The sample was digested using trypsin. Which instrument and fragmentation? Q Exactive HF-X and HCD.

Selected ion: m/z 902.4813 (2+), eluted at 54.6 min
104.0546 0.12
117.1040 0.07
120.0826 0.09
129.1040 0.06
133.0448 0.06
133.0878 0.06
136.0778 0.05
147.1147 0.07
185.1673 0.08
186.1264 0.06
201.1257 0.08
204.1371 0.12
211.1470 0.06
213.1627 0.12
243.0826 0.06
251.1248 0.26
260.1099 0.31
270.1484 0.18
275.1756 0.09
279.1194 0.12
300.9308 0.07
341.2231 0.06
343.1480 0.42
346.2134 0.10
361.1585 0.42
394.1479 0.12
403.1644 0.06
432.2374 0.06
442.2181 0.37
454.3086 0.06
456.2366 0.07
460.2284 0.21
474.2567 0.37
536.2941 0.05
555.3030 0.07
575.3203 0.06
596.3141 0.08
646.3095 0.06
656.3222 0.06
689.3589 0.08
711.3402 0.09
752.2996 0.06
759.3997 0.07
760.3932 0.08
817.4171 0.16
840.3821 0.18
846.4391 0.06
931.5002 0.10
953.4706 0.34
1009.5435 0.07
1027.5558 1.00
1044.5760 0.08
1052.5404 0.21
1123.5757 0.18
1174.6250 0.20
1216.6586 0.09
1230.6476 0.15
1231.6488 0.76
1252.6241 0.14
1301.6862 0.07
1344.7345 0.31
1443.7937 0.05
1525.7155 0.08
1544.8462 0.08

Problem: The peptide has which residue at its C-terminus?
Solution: Lysine (K).

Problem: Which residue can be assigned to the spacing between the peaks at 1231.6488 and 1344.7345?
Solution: For a gap of 113.0857, the match is leucine or isoleucine (L/I), with residue mass 113.0841.

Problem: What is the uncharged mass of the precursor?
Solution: From (m/z − 1.00728) × 2 we get 1802.948 Da.

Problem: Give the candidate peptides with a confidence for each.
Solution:
* VC(+57.02)TVIGFPLGANTPETK 99%

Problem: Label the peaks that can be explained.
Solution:
1027.5558	y_10
1231.6488	y_12
361.1585	b_3
343.1480	b_3-H2O
442.2181	b_4-H2O
1344.7345	y_13
260.1099	b_2
460.2284	b_4
1174.6250	y_11
817.4171	y_8
213.1627	int. VI
120.0826	immonium F
185.1673	int. VI-CO
689.3589	y_6
201.1257	int. TV
760.3932	y_7
1544.8462	y_15
1044.5760	b_10
147.1147	y_1
1009.5435	y_10-H2O
555.3030	b_5-H2O
759.3997	b_7-H2O
129.1040	y_1-H2O
211.1470	int. PL
133.0448	immonium C(cam)
1443.7937	y_14
Probable second peptide in the scan: MFDSAEAVIEDSYAAGK [z=2] - y_2 204.1371, y_3 275.1756, b_2 279.1194, y_4 346.2134, b_3 394.1479, y_6 596.3141, y_7 711.3402, b_7 752.2996, y_8 840.3821, y_9 953.4706, y_10 1052.5404, y_11 1123.5757, y_12 1252.6241, y_15 1525.7155